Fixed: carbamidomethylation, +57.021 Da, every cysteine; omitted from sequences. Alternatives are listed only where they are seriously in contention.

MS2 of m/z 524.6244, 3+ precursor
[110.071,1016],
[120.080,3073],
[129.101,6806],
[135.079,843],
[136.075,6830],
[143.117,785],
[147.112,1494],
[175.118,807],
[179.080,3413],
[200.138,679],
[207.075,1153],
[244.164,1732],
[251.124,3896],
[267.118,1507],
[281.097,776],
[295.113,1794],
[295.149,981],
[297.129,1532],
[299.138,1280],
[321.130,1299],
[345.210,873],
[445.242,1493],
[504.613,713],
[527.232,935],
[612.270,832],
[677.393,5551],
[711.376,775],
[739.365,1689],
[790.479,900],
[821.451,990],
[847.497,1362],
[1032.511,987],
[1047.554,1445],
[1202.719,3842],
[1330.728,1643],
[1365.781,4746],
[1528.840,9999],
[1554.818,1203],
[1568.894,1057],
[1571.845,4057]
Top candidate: [Carbamyl]-YYKNIGLGFKTPK (probable)
Modifications: carbamylation on the N-terminus; Calculated monoisotopic mass: 1570.8508 Da; Mass error: +0.4 ppm; Bonds covered: 9 of 12; Order not fixed by the main ion series: K3-N4, G8-K10
Peak assignments:
- imm(F), 120.080
- y1-H2O, 129.101
- imm(Y), 136.075
- y1, 147.112
- a1, 179.080
- b1, 207.075
- y2, 244.164
- y3, 345.210
- b4, 612.270
- y6, 677.393
- y7, 790.479
- y8, 847.497
- y11, 1202.719
- y12, 1365.781
- precursor, 1571.845

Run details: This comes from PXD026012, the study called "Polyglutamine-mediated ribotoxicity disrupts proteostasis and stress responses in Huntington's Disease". Species in the dataset: Homo sapiens and Mus musculus. Experimental condition: method: HCD, Orbitrap MS/MS peak list (MaxQuant). The peptides come from proteins digested with trypsin. These are deconvoluted peaks, so an ion of higher charge, the precursor included, can appear at its 1+ m/z.